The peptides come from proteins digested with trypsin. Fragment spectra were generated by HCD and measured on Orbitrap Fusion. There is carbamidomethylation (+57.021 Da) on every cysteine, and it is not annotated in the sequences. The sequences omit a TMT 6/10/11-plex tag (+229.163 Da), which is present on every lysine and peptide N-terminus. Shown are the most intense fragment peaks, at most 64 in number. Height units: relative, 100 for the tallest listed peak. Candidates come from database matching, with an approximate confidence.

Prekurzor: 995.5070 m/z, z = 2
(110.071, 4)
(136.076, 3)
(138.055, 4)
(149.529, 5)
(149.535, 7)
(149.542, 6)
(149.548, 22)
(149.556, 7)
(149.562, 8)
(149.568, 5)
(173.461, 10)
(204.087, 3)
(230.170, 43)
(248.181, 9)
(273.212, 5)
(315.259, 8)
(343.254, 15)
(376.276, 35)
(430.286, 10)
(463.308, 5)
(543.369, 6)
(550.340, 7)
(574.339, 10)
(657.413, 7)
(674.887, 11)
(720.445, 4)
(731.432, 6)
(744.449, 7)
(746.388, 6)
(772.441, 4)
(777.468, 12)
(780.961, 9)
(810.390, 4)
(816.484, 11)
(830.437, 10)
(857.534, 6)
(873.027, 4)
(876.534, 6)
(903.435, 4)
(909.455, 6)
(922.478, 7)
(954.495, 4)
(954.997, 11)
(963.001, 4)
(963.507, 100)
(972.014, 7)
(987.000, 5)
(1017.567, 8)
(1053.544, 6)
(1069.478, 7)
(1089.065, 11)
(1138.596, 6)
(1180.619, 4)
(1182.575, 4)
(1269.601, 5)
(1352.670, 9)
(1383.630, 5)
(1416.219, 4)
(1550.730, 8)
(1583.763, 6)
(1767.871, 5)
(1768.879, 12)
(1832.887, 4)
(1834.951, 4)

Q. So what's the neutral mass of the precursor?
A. M = (m/z − 1.00728) × 2 = 1988.999 Da.

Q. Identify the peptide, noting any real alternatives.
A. ISLNSLCYGDM[Oxidation]DK (99%)

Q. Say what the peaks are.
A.
- y1 +K, 376.276
- y5, 810.390
- b1 +I, 343.254
- b2 +S, 430.286
- b3 +L, 543.369
- b4 +N, 657.413
- b5 +S, 744.449
- b6 +L, 857.534
- b7 +C, 1017.567
- b8 +Y, 1180.619
- b10 +GD, 1352.670
- y3-CH4SO, 574.339
- y5-CH4SO, 746.388
- y6-CH4SO, 909.455
- y7-CH4SO, 1069.478
- y9-CH4SO, 1269.601
- y12-CH4SO, 1583.763
- b12-CH4SO, 1550.730
- a1, 315.259
- precursor-CH4SO++, 963.507
- precursor-NH3++, 987.000
- imm. Y, 136.076
- cleaved tag, 230.170

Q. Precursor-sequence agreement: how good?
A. The calculated m/z equals 995.5049; accordingly, the error equals +2.1 ppm.

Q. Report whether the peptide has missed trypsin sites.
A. No.